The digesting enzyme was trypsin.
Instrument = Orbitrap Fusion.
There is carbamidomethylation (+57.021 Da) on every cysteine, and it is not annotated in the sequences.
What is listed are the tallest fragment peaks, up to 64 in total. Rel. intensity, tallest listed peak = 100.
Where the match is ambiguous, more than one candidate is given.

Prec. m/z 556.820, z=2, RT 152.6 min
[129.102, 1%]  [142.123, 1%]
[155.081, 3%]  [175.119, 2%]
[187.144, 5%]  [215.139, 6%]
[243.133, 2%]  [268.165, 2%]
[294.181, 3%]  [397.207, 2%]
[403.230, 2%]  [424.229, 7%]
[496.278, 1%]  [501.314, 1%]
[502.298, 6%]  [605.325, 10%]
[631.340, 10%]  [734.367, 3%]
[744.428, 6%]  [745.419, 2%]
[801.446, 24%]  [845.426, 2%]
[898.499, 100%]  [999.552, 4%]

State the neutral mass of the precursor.
Subtract 1.00728 from the m/z and multiply the result by 2: 1111.625 Da.

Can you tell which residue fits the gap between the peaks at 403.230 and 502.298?
Measured gap 99.068 versus residue mass 99.068: a match to valine (V).

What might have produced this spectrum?
ITPGLEVVER
Estimated confidence: confident, 99%

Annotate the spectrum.
internal-PG 155.081, y1 175.119, a2 187.144, b2 215.139, internal-LE 243.133, internal-PGL 268.165, b3-H2O 294.181, internal-PGLE 397.207, y3 403.230, internal-PGLEV 496.278, y4 502.298, y5 631.340, y6 744.428, y7 801.446, y8 898.499, y9 999.552

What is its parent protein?
Heptaprenyl diphosphate synthase component 2 (hepT, A0A2X0U3S2), residues 17 to 26; it is shared, with other genes numbering 3.

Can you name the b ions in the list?
b2.